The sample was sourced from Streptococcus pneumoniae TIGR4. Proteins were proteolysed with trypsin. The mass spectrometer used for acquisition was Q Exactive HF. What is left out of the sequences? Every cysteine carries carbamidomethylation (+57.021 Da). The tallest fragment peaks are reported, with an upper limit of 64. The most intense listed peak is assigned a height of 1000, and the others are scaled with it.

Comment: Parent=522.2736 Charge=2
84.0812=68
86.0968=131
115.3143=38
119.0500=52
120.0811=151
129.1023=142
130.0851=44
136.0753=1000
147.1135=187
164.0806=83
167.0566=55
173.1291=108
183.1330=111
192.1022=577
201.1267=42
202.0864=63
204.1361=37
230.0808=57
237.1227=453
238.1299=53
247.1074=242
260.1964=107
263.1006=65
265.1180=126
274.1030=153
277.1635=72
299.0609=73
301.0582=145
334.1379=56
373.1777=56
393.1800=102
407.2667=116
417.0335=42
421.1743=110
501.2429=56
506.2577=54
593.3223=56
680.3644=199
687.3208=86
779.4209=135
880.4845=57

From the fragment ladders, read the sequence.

A neutral mass of 1042.533 Da follows from the precursor at m/z 522.2736 with charge 2+.

y series from the C-terminal end, starting value H2O + H+ (19.018):
y1 147.1135: +128.0957 = K
y2 260.1964: +113.0829 = L/I
y3 407.2667: +147.0703 = F
y5 593.3223: +186.0556 = possibly A + D, or E + G (order not shown)
y6 680.3644: +87.0421 = S
y7 779.4209: +99.0565 = V
y8 880.4845: +101.0636 = T
Difference between MH+ and the last y ion: 163.06 = Y

So far the sequence reads YTVS[186.0556]FLK, with masses in place of the unread parts. Mass does not tell L from I, so L stands for either.

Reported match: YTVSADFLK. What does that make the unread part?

186.0556 = AD (calculated 186.064)
The peptide's calculated mass is 1042.534 Da.

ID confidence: 0.99
Matched peaks: {"Imm-K-NH3": 84.0812, "Imm-L/I": 86.0968, "Imm-F": 120.0811, "y1-H2O": 129.1023, "y1-NH3": 130.0851, "Imm-Y": 136.0753, "y1": 147.1135, "a2": 237.1227, "b2-H2O": 247.1074, "y2": 260.1964, "DF internal": 263.1006, "b2": 265.1180, "SAD internal": 274.1030, "ADF internal": 334.1379, "y3": 407.2667, "SADF internal": 421.1743, "y5": 593.3223, "y6": 680.3644, "y7": 779.4209, "y8": 880.4845}